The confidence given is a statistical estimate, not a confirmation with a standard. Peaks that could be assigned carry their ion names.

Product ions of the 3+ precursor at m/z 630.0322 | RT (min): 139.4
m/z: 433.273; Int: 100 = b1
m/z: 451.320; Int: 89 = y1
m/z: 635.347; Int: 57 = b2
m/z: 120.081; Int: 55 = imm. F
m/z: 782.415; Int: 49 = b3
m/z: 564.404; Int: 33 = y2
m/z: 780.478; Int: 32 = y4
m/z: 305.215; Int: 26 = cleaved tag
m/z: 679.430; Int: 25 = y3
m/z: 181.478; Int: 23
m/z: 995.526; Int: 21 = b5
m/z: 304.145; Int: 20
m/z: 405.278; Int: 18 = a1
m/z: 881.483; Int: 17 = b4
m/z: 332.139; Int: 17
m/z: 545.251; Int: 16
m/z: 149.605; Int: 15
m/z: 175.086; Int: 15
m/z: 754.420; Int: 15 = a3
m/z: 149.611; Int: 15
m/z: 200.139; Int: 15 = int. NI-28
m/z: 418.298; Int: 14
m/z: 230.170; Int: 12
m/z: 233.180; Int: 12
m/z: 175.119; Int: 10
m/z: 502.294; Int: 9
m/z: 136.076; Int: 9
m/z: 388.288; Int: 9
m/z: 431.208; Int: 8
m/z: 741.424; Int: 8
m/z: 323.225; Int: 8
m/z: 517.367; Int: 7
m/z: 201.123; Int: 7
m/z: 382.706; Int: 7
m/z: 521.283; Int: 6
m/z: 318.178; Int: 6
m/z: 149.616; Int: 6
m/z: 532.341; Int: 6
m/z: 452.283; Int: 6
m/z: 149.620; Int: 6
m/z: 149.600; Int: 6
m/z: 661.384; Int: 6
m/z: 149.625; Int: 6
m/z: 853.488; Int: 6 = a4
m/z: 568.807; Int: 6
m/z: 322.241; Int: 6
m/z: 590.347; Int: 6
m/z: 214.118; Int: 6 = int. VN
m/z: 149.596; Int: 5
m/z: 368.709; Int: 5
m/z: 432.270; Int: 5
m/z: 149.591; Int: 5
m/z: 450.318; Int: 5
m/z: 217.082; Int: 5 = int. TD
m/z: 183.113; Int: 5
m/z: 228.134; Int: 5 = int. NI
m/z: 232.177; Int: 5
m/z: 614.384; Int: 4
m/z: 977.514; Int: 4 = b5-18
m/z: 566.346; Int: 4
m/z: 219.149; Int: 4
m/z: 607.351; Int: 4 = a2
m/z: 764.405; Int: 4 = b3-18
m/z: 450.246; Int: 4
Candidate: [+304.2071]-QW[+15.9949]FVNITDIK[+304.2071] [90%]
Modified residues: a TMTpro tag on the N-terminus, oxidation on W2 and a TMTpro tag on K10
Elemental formula: C76[13C]14H140N16[15N]4O23
Calculated mass: 1887.0751 Da
Precursor mass error: -0.2 ppm
Intensity explained: 62%
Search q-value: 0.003
Protein match: Isoleucine--tRNA ligase, mitochondrial (Iars2, Q8BIJ6)
Organism: Mus musculus
Order taken from the database: none

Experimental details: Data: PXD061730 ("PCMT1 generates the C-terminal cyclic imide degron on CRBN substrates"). Species listed for the study: Homo sapiens and Mus musculus. Conditions of this sample: run type: fraction series; material: hippocampus; tmt channels: wild type and Crbn knockout mice (4 each); fraction: 7. Proteins were digested with trypsin. MS/MS on Orbitrap Eclipse, fragmentation by HCD.